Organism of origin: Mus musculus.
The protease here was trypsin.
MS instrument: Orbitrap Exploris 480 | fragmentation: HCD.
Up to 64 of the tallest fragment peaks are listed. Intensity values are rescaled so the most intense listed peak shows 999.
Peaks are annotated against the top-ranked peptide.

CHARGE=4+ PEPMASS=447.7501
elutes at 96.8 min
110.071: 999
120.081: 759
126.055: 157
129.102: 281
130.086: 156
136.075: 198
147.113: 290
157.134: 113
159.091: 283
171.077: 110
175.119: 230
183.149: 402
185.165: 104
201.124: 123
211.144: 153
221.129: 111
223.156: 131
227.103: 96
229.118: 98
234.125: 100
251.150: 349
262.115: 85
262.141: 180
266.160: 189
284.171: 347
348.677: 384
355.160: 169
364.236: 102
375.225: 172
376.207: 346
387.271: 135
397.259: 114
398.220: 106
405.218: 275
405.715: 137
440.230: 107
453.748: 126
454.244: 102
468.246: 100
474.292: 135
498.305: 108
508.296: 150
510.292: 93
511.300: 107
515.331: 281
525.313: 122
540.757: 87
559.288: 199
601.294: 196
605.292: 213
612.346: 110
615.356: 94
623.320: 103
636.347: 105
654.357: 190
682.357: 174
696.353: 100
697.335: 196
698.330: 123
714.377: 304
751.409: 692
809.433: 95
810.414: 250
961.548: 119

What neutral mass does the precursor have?
By the relation M = (m/z − 1.00728) × 4, M is 1786.971 Da.

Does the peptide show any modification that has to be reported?
None to report.

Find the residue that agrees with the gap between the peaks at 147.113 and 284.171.
gap=137.058; residue=histidine (H); residue mass=137.059

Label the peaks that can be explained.
* 147.113 = y1 +K
* 284.171 = y2 +H
* 397.259 = y3 +I
* 525.313 = y4 +Q
* 654.357 = y5 +E
* 751.409 = y6 +P
* 376.207 = y6++
* 961.548 = y8 +PL
* 129.102 = y1-H2O
* 130.086 = y1-NH3
* 266.160 = y2-H2O
* 636.347 = y5-H2O
* 559.288 = b5-H2O
* 696.353 = b6-H2O
* 697.335 = b6-NH3
* 348.677 = b6-H2O++
* 809.433 = b7-H2O
* 810.414 = b7-NH3
* 405.218 = b7-H2O++
* 405.715 = b7-NH3++
* 453.748 = b8-H2O++
* 510.292 = b9-H2O++
* 183.149 = LP-CO internal
* 211.144 = LP internal
* 223.156 = LH-CO internal
* 227.103 = PE internal
* 251.150 = LH internal
* 355.160 = PEQ internal
* 364.236 = LHL internal
* 398.220 = FLH internal
* 468.246 = LPEQ internal
* 511.300 = FLHL internal
* 110.071 = imm H
* 120.081 = imm F

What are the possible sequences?
QSTFLHLPLPEQIHK (confidence 99%)

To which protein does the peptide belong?
Integrator complex subunit 4 (Ints4, Q8CIM8), residues 806 to 820.

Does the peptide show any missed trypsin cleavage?
None.

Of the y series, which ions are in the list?
y1, y2, y3, y4, y5, y6 and y8.

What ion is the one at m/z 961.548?
At m/z 961.548 the ion is y8, which denotes the last 8 residues (PLPEQIHK), charge 1+.